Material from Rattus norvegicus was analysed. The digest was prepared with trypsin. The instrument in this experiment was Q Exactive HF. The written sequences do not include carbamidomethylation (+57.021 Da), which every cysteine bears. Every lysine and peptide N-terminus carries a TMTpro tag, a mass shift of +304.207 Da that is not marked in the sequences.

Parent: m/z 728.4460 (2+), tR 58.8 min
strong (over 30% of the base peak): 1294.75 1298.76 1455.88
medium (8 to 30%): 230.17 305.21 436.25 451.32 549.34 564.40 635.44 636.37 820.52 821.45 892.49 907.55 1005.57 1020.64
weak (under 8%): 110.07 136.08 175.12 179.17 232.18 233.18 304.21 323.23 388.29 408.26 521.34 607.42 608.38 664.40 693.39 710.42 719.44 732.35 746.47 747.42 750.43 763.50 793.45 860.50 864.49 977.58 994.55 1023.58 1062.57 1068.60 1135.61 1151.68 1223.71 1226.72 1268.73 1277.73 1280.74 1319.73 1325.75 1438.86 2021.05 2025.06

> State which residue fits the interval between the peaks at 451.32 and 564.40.
The step is 113.08; leucine or isoleucine (L/I) has residue mass 113.08 and matches it.

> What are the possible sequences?
MLSGQALK
Match probability: 0.99

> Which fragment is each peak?
y1	451.32
y2	564.40
y3	635.44
y4	763.50
y5	820.52
y6	907.55
y7	1020.64
b1	436.25
b2	549.34
b3	636.37
b4	693.39
b5	821.45
b6	892.49
b7	1005.57
y4-17	746.47
a1	408.26
a2	521.34
a3	608.38
a5	793.45
a6	864.49
a7	977.58
precursor-18^2	719.44
precursor	1455.88
intact tag	305.21

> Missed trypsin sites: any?
It has none.

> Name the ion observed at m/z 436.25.
The peak at m/z 436.25 belongs to b1, i.e. the first residue (M), charge 1+.

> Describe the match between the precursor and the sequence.
Taking 728.4461 as the calculated m/z, the error equals -0.1 ppm.

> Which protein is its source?
P-type phospholipid transporter (Abcb1a, A0A9K3Y745), residues 870 to 877 (not unique: other genes encoding it, 1).